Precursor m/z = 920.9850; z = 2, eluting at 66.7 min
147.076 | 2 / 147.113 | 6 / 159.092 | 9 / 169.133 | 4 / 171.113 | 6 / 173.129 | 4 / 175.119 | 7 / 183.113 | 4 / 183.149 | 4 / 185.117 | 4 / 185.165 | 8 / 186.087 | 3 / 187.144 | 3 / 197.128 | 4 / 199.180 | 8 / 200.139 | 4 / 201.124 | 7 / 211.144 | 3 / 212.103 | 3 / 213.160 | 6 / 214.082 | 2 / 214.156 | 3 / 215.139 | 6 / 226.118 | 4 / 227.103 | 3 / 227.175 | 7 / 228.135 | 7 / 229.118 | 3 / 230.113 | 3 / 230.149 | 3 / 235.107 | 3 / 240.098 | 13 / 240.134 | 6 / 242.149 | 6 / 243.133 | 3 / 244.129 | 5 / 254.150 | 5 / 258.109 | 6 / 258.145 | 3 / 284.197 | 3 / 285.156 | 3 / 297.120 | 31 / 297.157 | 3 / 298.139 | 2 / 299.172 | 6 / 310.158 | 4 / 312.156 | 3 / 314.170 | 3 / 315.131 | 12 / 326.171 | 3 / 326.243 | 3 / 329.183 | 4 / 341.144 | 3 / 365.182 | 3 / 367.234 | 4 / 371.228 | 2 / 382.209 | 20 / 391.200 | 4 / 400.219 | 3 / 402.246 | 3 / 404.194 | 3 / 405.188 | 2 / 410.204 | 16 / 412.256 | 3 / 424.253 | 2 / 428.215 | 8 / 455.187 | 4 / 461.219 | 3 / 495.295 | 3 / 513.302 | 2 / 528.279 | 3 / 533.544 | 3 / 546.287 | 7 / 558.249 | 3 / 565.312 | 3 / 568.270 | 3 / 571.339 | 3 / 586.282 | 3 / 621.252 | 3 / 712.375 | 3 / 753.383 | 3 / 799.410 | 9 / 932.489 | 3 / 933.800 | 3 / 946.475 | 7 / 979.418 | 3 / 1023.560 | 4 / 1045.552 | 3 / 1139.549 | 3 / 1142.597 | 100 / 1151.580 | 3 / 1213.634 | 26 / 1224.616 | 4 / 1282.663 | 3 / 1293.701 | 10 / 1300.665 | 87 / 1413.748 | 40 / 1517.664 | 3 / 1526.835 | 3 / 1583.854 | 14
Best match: EQGLISAPVFSFYLNR
Certainty: 99%
Alternative assignments: none
Modifications: none
Elemental formula: C86H129N21O24
Theoretical neutral mass: 1839.9519 Da
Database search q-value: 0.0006
Protein: Cathepsin D (cathD, Q7K485)
Location: 203-218
Taxon: Drosophila melanogaster
Observed mass: 1839.955 Da
Peptide ends: one end was not made by the enzyme
Fragment assignments: 169.133: PV-28 internal, 171.113: GL internal, 173.129: IS-28 internal, 175.119: y1, 183.113: IS-18 internal, 186.087: QG internal, 197.128: PV internal, 199.180: LI-28 internal, 200.139: LN-28 internal, 201.124: IS internal, 227.175: LI internal, 228.135: LN internal, 230.113: a2, 235.107: FS internal, 240.098: b2-18, 258.109: b2, 284.197: GLI internal, 297.120: b3-18, 299.172: QGL internal, 315.131: b3, 371.228: GLIS internal, 391.200: YLN internal, 400.219: a4, 402.246: y3, 410.204: b4-18, 412.256: QGLI internal, 428.215: b4, 565.312: y4, 712.375: y5, 799.410: y6, 946.475: y7, 1045.552: y8, 1142.597: y9, 1213.634: y10, 1282.663: y11-18, 1300.665: y11, 1413.748: y12, 1526.835: y13, 1583.854: y14

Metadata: The sample was obtained from Drosophila melanogaster. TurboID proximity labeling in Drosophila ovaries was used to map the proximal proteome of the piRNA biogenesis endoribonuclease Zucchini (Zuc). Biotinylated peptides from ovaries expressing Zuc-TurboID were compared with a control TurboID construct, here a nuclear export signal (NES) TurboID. Sample conditions: material: ovary; genotype: transgenic Zucchini-TurboID; treatment: bait: Zucchini-TurboID; extract: streptavidin-enriched biotinylated peptides. The proteins were cleaved with trypsin. Fragmentation was carried out by HCD, with Orbitrap Eclipse as the instrument.